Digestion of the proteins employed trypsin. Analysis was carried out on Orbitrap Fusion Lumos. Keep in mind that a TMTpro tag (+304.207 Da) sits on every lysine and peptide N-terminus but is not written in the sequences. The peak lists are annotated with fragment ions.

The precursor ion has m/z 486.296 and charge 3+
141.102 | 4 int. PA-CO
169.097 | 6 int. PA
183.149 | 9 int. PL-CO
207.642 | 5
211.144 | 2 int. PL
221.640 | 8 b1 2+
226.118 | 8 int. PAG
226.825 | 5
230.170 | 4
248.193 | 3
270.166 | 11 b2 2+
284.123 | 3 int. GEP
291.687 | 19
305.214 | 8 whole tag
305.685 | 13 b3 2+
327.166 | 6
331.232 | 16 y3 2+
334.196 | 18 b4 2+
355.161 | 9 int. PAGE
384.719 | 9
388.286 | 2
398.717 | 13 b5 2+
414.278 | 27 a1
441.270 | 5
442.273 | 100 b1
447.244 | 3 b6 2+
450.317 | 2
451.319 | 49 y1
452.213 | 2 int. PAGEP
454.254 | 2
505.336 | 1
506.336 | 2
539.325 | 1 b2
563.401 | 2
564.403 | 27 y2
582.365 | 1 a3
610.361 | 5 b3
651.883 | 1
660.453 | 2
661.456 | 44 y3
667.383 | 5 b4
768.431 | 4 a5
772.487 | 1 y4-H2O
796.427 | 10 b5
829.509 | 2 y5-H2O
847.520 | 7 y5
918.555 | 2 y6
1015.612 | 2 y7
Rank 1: HPAGEPLK
Match confidence: confident
PTMs: only the fixed ones | Matched intensity: 86% | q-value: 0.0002